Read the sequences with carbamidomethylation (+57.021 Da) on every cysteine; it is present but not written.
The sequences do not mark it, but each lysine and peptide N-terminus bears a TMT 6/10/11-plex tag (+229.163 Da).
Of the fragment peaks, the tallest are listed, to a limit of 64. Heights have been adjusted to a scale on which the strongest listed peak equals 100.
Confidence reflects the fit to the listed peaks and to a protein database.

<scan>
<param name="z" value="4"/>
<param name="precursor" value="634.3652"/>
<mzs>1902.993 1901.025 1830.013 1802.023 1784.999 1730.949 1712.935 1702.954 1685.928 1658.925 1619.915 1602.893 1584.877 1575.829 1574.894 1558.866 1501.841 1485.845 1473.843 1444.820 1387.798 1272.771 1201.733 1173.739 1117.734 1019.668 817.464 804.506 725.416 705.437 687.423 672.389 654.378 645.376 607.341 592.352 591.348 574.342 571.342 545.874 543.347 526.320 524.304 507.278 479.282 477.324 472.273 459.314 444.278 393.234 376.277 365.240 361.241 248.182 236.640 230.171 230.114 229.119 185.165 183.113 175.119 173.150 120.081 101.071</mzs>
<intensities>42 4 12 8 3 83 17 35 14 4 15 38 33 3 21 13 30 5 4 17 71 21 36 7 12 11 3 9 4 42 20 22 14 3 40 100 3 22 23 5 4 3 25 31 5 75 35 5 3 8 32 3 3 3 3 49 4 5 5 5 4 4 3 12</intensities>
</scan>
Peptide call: NQVTATKADGGTQVIDTK
P(correct): 99%
Other contenders: none
Elemental formula: C100[13C]12H191N26[15N]3O36; Theoretical neutral mass: 2533.4320 Da; Precursor mass error: -0.1 ppm; Matched intensity: 76%; Bond coverage: 14 of 17; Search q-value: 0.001; Protein: Dihydrolipoyl dehydrogenase, mitochondrial (DLD, P09622); Residues the ladder does not order: N1-Q2, A5-K7
Ions assigned: imm. Q 101.07, ID internal 229.12, TQ internal 230.11, tag ion 230.17, y1 376.28, a2 444.28, y2-H2O 459.31, b2 472.27, y2 477.32, a3 543.35, b3 571.34, y3-H2O 574.34, y3 592.35, TKAD internal 645.38, b4-H2O 654.38, b4 672.39, y4-H2O 687.42, y4 705.44, b5-H2O 725.42, y5 804.51, a7 1173.74, b7 1201.73, b8 1272.77, b9 1387.80, b10 1444.82, a11 1473.84, b11 1501.84, a12 1574.89, b12-H2O 1584.88, b12 1602.89, a13 1702.95, b13-H2O 1712.94, b13 1730.95, a14 1802.02, b14 1830.01

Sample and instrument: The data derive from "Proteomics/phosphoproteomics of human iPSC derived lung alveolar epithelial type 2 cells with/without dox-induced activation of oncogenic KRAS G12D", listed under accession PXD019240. Origin (species): Homo sapiens. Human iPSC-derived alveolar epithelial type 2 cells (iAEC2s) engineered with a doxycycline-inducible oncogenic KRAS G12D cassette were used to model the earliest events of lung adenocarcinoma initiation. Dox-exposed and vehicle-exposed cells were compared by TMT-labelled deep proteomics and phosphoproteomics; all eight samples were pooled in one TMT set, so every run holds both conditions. Recorded for this sample: strain: iPSC line with NKX2-1 GFP and SFTPC tdTomato reporters; material: iPSC-derived alveolar epithelial type 2 cells; genotype: doxycycline-inducible KRAS G12D in AAVS1; extract: whole proteome; tmt mix: doxycycline vs vehicle. Protease for the digest: trypsin. MS instrument: Q Exactive HF-X. The peak lists were processed by MaxQuant, which moves fragments of known charge to their 1+ m/z.